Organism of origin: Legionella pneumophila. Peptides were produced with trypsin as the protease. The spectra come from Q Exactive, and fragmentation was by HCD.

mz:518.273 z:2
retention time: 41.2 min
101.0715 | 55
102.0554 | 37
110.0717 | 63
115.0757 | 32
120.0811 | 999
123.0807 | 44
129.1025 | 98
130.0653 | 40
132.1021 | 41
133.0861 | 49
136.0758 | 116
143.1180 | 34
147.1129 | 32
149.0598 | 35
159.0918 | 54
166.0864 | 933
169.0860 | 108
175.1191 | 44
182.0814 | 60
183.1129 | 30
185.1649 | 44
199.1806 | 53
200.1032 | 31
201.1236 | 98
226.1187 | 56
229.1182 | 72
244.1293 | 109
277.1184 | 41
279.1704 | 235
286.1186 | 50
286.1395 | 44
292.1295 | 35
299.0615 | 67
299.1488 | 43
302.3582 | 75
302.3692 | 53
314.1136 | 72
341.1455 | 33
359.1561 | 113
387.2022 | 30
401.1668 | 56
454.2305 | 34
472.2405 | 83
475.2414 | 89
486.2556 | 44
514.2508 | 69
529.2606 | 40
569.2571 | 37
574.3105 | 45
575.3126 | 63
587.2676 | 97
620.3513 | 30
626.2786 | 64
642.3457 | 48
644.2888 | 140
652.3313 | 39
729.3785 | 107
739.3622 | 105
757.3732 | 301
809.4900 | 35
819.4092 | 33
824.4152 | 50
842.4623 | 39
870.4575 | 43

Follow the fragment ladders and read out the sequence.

At charge 2+, a precursor m/z of 518.273 gives a neutral mass of 1034.531 Da.

b-ion ladder, read starting at the N-terminus, from a single proton (1.007):
b2 244.1293: +243.1220 = possibly D + K, or R + S
b3 359.1561: +115.0268 = D
b4 472.2405: +113.0844 = L/I
b5 587.2676: +115.0271 = D
b6 644.2888: +57.0212 = G
b7 757.3732: +113.0844 = L/I
b8 870.4575: +113.0843 = L/I
Between the last b ion and the whole peptide (MH+ - H2O): 147.07 = F

The steps fix {243.1220}DLDGLLF, where a mass stands for residues that they leave open. Read L as L or I.

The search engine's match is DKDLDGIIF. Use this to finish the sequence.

243.1220: DK, 243.122 by calculation
Calculated mass 1034.528 Da; observed 1034.531 Da.

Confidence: 0.99
Peak identities:
imm(F) 120.08
y1 166.09
internal-DL-CO 201.12
b2-H2O 226.12
internal-DL 229.12
b2 244.13
y2 279.17
internal-LDG 286.14
b3-H2O 341.15
b3 359.16
internal-DLDG 401.17
b4-H2O 454.23
b4 472.24
b5-H2O 569.26
b5 587.27
b6-H2O 626.28
b6 644.29
a7 729.38
b7-H2O 739.36
b7 757.37
a8 842.46
b8 870.46